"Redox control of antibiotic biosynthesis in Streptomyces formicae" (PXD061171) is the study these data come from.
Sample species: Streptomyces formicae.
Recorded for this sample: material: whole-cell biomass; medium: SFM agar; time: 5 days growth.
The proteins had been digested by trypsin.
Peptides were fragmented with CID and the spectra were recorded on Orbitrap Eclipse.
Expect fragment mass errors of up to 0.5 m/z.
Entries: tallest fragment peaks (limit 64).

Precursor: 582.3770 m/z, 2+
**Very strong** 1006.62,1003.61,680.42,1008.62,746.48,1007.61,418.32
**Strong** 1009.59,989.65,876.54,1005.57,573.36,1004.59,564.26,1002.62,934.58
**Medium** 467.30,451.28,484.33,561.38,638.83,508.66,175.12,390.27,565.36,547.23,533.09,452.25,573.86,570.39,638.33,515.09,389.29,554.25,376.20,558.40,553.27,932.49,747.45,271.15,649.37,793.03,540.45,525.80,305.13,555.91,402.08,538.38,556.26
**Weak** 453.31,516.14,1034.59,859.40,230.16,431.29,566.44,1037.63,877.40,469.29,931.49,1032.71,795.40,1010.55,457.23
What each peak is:
  175.12 y1
  484.33 y4
  746.48 y6
  418.32 b1
  680.42 b3
  876.54 b5
  989.65 b6
  271.15 y2-NH3
  467.30 y4-NH3
  390.27 a1
  573.36 parent-H2O^2
  747.45 y6 M+1
  877.40 b5 M+1
Top hit: (+304.21)-LYVPVLR (confidence 0.90)
Formula: C50[13C]7H95N11[15N]2O12
Bonds covered: 4 of 6
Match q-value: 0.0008
Protein: RND multidrug efflux transporter, Acriflavin resistance protein (KY5_2148c, A0A291Q6M6)
Location: 524-530
Order not fixed by the main ion series: Y2-V3, P4-V5